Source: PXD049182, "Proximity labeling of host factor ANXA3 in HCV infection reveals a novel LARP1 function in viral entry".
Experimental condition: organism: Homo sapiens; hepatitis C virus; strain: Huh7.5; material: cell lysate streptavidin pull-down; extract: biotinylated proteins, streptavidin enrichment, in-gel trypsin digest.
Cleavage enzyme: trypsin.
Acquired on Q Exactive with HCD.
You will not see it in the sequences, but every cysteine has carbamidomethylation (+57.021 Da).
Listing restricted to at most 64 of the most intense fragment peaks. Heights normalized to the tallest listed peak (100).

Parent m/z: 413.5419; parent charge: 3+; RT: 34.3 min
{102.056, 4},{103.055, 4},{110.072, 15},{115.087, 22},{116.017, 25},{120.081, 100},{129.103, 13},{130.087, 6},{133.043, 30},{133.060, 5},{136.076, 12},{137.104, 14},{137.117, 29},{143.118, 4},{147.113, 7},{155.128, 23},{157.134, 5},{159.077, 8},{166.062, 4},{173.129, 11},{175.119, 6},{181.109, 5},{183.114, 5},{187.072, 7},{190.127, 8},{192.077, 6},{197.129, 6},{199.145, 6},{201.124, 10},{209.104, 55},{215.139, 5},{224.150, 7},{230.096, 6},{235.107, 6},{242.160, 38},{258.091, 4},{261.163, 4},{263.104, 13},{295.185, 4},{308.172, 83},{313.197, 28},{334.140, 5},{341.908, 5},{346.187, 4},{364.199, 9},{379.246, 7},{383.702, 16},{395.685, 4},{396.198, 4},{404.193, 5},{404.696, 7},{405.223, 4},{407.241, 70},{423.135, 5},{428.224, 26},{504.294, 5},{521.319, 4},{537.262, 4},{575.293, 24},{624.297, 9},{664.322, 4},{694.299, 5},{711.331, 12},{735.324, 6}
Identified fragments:
* 110.072 = imm H
* 120.081 = imm F
* 133.043 = imm C(cam)
* 137.117 = y1-H2O+
* 155.128 = y1+
* 159.077 = internal AS
* 181.109 = a2+
* 187.072 = internal DA
* 197.129 = internal VP
* 199.145 = internal VV
* 209.104 = b2+
* 224.150 = y2-H2O+
* 230.096 = internal PC-CO
* 235.107 = internal FD-CO
* 242.160 = y2+
* 258.091 = internal PC
* 263.104 = internal FD
* 295.185 = y3-H2O+
* 308.172 = b3+
* 313.197 = y3+
* 334.140 = internal FDA
* 379.246 = a4+
* 407.241 = b4+
* 423.135 = internal CFD
* 428.224 = y4+
* 504.294 = b5+
* 575.293 = y5+
* 664.322 = b6+
* 735.324 = y6+
Peptide call: AHVVPCFDASK(+8) (confident)
Elemental formula: C48[13C]6H83N13[15N]2O16S
Calculated monoisotopic mass: 1237.6005 Da
Precursor error: +2.7 ppm
Bonds covered: 9 of 10
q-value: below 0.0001
Protein match: Filamin-A (FLNA, P21333)
Residues: 1152-1162
Observed mass: 1237.604 Da
Stretches of unproven order: A1-H2